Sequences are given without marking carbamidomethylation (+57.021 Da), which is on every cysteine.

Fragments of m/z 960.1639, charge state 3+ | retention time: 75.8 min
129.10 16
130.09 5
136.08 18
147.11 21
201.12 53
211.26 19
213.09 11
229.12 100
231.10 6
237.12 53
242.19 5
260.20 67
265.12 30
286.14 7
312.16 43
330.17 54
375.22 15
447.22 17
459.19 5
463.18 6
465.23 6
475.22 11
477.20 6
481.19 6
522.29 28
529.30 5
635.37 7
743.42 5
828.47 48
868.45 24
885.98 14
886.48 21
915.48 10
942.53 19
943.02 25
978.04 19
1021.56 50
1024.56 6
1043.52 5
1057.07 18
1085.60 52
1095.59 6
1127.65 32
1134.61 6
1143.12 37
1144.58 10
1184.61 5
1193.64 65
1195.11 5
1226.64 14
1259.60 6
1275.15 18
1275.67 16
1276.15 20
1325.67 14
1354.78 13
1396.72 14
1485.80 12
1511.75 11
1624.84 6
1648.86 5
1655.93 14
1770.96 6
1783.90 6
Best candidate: VETYTDGASALDGLMARPPNLAIFDIK
Reliability: almost certain, 99%
Competing matches: none in contention
Modifications: none
Molecular formula: C128H204N32O41S
Calculated mass: 2877.4582 Da
Bond coverage: 19 of 26
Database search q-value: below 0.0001
Organism: Brucella abortus
Neutral mass: 2877.470 Da
Peaks accounted for:
129.10 16 y1-H2O
130.09 5 y1-NH3
136.08 18 immonium Y
147.11 21 y1
201.12 53 a2
211.26 19 unassigned
213.09 11 internal ET-H2O
229.12 100 b2
231.10 6 internal ET
237.12 53 internal TY-CO
242.19 5 y2-H2O
260.20 67 y2
265.12 30 internal TY
286.14 7 internal LDG
312.16 43 b3-H2O
330.17 54 b3
375.22 15 y3
447.22 17 internal AIFD
459.19 5 unassigned
463.18 6 unassigned
465.23 6 unassigned
475.22 11 b4-H2O
477.20 6 unassigned
481.19 6 internal TYTD
522.29 28 y4
529.30 5 unassigned
635.37 7 y5
743.42 5 y13 2+
828.47 48 y15 2+
868.45 24 unassigned
885.98 14 y16 2+
886.48 21 y16 2+ isotope
915.48 10 unassigned
942.53 19 y17 2+
943.02 25 unassigned
978.04 19 y18 2+
1021.56 50 y19 2+
1024.56 6 unassigned
1043.52 5 unassigned
1057.07 18 y20 2+
1085.60 52 y21 2+
1095.59 6 unassigned
1127.65 32 y10
1134.61 6 y22-NH3 2+
1143.12 37 y22 2+
1144.58 10 unassigned
1184.61 5 y23-H2O 2+
1193.64 65 y23 2+
1195.11 5 unassigned
1226.64 14 unassigned
1259.60 6 unassigned
1275.15 18 y24 2+
1275.67 16 unassigned
1276.15 20 unassigned
1325.67 14 y25 2+
1354.78 13 y12
1396.72 14 unassigned
1485.80 12 y13
1511.75 11 unassigned
1624.84 6 unassigned
1648.86 5 unassigned
1655.93 14 y15
1770.96 6 y16
1783.90 6 unassigned

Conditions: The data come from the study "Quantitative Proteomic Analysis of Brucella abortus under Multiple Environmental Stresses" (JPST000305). The sample originates from Brucella abortus. Experimental condition: strain: 104-M; material: cells. Digestion was done with trypsin. The experiment used Q Exactive as its mass spectrometer.